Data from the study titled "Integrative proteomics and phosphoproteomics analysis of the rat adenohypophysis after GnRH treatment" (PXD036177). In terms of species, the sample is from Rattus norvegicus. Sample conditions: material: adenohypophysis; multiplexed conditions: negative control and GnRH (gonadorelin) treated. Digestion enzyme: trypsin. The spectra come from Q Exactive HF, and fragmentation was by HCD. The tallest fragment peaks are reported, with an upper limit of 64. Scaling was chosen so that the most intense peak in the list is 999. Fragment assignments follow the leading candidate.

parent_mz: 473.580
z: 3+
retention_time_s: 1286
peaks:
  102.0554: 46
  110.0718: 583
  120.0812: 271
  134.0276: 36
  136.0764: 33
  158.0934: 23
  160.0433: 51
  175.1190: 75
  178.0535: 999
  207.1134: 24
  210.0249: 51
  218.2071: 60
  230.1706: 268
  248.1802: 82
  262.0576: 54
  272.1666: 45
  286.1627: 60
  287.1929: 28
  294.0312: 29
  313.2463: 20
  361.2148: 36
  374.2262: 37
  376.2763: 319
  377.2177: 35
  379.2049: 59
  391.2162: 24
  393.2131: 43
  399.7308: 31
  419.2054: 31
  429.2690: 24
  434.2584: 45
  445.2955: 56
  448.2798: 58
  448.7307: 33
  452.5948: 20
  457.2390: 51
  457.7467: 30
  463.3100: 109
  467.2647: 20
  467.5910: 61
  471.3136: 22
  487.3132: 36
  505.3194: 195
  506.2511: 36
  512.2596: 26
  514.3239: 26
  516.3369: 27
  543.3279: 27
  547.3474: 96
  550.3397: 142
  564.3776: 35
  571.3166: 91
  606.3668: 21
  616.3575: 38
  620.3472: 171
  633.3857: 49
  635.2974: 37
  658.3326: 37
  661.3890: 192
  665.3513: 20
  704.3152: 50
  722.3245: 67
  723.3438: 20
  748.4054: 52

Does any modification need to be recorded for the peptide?
Yes, this peptide has a TMT 6/10/11-plex tag on the N-terminus, oxidation on M1 and a TMT 6/10/11-plex tag on K8.

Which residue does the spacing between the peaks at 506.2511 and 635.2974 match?
The peaks are 129.0463 apart, matching glutamate (E) with residue mass 129.0426.

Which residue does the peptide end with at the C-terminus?
K (lysine).

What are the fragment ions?
y1 at 376.28, F immonium at 120.08, intact tag at 230.17, y3 at 550.34, y2 at 463.31, b4 at 722.32, y2-H2O at 445.30, y6++ at 457.24, b4-H2O at 704.32, E immonium at 102.06, b3 at 635.30, b2 at 506.25, y6-NH3++ at 448.73

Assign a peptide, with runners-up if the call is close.
(+229.16)-M(+15.99)EESFSSK(+229.16), probability 99%

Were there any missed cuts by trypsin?
No site was missed.

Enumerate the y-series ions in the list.
y1, y2, y3 and y6.

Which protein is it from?
Lamina-associated polypeptide 2, isoform beta (Tmpo, Q62733), residues 381 to 388.

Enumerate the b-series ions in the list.
b2, b3 and b4.